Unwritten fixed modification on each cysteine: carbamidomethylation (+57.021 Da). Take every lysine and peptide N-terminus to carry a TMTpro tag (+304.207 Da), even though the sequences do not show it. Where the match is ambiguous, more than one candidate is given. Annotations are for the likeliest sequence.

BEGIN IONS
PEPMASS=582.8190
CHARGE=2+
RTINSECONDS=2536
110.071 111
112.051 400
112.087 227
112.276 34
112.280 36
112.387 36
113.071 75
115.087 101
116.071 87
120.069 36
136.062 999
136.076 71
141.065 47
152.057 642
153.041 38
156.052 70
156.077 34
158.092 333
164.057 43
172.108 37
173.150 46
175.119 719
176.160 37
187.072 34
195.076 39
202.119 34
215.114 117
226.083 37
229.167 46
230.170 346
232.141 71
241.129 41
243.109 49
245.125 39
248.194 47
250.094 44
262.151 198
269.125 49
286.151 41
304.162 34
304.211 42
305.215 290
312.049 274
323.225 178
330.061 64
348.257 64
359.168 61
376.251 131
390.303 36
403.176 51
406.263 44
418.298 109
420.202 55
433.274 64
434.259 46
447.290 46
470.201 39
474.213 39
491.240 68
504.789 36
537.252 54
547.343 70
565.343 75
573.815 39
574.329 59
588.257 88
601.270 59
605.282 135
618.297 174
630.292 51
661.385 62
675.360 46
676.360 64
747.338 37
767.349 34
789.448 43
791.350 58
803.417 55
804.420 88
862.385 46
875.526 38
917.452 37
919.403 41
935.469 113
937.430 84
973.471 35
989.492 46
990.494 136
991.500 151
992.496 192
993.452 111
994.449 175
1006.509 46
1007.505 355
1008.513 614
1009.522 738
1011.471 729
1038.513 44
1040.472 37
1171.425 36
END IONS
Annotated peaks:
y1 +R	175.119
y2 +S	262.151
y5 +NQN	618.297
y6 +E	747.338
b1 +I	418.298
b2 +E	547.343
b3 +N	661.385
b4 +Q	789.448
y1-NH3	158.092
y2-NH3	245.125
y3-NH3	359.168
y5-NH3	601.270
a1	390.303
precursor-H2O²⁺	573.815
immonium R-NH3	112.087
cleaved tag	305.215
Likeliest peptide: IENQNSR, probability 99%
Chemical formula: C41[13C]7H82N14[15N]2O17; Theoretical neutral mass: 1163.6219 Da; Precursor mass error: +1.3 ppm; Bond coverage: 6 of 6; Taxon: Homo sapiens
Likely interfering peptide: AGENAGMGR [z=2] - y2 232.141, y4 420.202, b2 433.274, y5 491.240, y6 605.282, b4 676.360, y8 791.350, b6 804.420

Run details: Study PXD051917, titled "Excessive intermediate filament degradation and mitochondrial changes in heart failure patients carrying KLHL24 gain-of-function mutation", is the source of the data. Material from Homo sapiens was analysed. Cleaved with trypsin. Measured on Orbitrap Exploris 480 (HCD).